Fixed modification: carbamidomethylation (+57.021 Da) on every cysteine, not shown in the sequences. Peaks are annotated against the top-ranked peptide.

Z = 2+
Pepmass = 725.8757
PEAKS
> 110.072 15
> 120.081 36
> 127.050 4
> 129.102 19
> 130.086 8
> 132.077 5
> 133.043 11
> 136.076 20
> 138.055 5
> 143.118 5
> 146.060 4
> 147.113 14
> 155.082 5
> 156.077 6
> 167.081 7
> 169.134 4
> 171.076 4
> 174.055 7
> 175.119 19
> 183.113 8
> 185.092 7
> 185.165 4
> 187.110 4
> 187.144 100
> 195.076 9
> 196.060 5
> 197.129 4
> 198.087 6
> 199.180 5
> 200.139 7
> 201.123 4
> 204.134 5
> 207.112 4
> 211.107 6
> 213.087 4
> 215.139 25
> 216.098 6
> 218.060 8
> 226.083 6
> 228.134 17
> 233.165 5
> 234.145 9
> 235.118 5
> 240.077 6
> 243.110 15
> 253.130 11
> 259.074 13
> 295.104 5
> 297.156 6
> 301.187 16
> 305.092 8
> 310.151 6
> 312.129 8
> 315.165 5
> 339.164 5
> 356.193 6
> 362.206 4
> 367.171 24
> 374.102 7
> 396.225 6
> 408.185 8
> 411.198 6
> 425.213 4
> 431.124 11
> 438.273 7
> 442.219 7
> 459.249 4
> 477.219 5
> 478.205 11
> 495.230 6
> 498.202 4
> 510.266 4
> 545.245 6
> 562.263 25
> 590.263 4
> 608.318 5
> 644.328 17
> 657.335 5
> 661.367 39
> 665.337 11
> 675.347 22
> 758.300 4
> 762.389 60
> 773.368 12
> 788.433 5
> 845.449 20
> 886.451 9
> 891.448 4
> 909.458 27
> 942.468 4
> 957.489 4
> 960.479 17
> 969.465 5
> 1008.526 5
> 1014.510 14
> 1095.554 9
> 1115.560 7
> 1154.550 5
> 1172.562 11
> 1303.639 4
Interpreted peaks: 110.072 immonium H | 120.081 immonium F | 156.077 y_1 | 200.139 a_2 | 211.107 b_2-NH3 | 228.134 b_2 | 235.118 y_2-H2O | 243.110 int QGG | 253.130 y_2 | 297.156 int QSV-H2O | 310.151 y_3 | 315.165 int QSV | 339.164 b_3-NH3 | 356.193 b_3 | 367.171 y_4 | 396.225 int PGLQ | 425.213 b_4-H2O | 478.205 y_5-NH3 | 495.230 y_5 | 510.266 int PGLQGG | 608.318 y_6 | 665.337 y_7 | 762.389 y_8 | 909.458 y_9 | 1008.526 y_10 | 1095.554 y_11
Likeliest peptide: INQSVFPGLQGGPH
Estimated confidence: near certain, 99%
Modifications: none; Formula: C65H99N19O19; Precursor error: +0.3 ppm; Explained intensity: 30%; Bonds covered: 12 of 13; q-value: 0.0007; Observed mass: 1449.737 Da; Specificity: one end was not made by the enzyme; Residues the ladder does not order: I1-N2

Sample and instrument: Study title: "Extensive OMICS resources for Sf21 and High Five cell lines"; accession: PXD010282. The study covers Spodoptera frugiperda and Trichoplusia ni. Recorded for this sample: strain: Sf21; material: cells; extract: tryptic peptides, high pH reversed-phase prefractionated; method: MaxQuant Andromeda peak list, HCD FTMS. Cleavage enzyme: trypsin. Fragments with a clear isotope pattern were recalculated as singly charged ions.